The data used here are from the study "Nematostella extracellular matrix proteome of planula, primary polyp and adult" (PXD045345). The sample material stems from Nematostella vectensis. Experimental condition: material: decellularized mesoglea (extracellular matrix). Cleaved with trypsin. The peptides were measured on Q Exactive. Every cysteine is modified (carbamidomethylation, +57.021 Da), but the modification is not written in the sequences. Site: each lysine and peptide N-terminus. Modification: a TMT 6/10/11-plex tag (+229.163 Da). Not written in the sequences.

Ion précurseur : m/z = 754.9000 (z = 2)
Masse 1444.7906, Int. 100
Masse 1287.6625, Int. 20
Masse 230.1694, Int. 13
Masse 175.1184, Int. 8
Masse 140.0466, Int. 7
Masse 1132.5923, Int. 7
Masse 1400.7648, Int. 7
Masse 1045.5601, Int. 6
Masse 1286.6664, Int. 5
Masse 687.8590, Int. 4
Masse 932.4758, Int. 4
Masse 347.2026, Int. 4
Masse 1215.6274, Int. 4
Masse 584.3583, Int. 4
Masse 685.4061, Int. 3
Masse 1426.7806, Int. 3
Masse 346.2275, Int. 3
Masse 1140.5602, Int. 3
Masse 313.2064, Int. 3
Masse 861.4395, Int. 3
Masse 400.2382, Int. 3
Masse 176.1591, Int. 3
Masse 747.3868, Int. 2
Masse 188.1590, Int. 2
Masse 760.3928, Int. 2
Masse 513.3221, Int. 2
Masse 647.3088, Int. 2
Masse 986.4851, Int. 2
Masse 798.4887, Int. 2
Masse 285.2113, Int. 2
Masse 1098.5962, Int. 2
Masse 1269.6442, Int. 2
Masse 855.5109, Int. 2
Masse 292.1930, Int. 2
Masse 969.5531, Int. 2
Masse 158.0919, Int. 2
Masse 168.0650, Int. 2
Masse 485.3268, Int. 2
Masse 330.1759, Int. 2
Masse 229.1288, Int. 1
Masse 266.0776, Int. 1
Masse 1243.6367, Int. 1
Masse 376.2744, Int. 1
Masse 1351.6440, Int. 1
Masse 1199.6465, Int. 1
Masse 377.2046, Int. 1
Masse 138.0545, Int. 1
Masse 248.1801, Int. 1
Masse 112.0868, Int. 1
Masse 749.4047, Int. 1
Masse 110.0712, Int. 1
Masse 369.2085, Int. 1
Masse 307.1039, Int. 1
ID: M[Oxidation]SLATLGNETAR
Confidence: 99%
Elemental formula: C59[13C]4H110N17[15N]O22S; Source protein: Importin N-terminal domain-containing protein (NEMVEDRAFT_v1g182805, A7RWP4); Species: Nematostella vectensis; Observed mass: 1507.785 Da
Fragment matches: tag ion (230.1694) | y1 (175.1184) | y11 (1132.5923) | y10 (1045.5601) | y9 (932.4758) | y3 (347.2026) | b4-64 (584.3583) | b5-64 (685.4061) | y8 (861.4395) | b2-64 (400.2382) | y7 (760.3928) | b3-64 (513.3221) | y6 (647.3088) | b6-64 (798.4887) | b9-64 (1098.5962) | b7-64 (855.5109) | b8-64 (969.5531) | y1-17 (158.0919) | y3-17 (330.1759) | y2-17 (229.1288) | b10-64 (1199.6465) | b1 (377.2046) | Imm-R-17 (112.0868) | b5 (749.4047)